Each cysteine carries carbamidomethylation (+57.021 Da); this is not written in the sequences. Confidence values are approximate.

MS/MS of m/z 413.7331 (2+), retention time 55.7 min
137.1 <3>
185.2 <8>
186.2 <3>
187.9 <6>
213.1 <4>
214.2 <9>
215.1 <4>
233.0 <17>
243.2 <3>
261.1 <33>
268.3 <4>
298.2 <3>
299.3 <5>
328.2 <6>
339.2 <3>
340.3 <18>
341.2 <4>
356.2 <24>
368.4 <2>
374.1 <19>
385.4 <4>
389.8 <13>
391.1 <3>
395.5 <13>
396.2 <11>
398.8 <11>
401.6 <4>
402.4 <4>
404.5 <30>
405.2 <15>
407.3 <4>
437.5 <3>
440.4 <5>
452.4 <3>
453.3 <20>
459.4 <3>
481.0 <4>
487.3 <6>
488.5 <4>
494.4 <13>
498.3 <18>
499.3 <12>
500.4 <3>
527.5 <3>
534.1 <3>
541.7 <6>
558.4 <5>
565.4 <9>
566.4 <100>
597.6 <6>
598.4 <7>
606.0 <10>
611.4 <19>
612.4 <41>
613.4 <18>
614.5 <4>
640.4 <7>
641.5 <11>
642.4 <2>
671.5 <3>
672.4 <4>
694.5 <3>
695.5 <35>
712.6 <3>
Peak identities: 137.1 -> y1-18, 233.0 -> a2, 243.2 -> b2-18, 261.1 -> b2, 340.3 -> y3, 356.2 -> b3-18, 374.1 -> b3, 453.3 -> y4, 487.3 -> b4, 566.4 -> y5, 672.4 -> b6, 695.5 -> y6
Rank 1: MELLGQK[+8.0142] 99%
Formula: C29[13C]6H63N7[15N]2O11S
Monoisotopic mass: 825.4510 Da
Precursor mass error: +0.8 ppm
Intensity explained: 41%
Bond coverage: 5 of 6
Organism: Staphylococcus aureus
Measured neutral mass: 825.452 Da

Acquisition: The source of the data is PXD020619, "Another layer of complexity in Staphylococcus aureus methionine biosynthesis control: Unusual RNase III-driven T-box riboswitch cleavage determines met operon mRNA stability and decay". Source organism: Staphylococcus aureus subsp. aureus str. Newman. Protein digestion was performed with trypsin. Fragmented by CID. Fragments were measured at unit resolution, so match them within 0.5 m/z.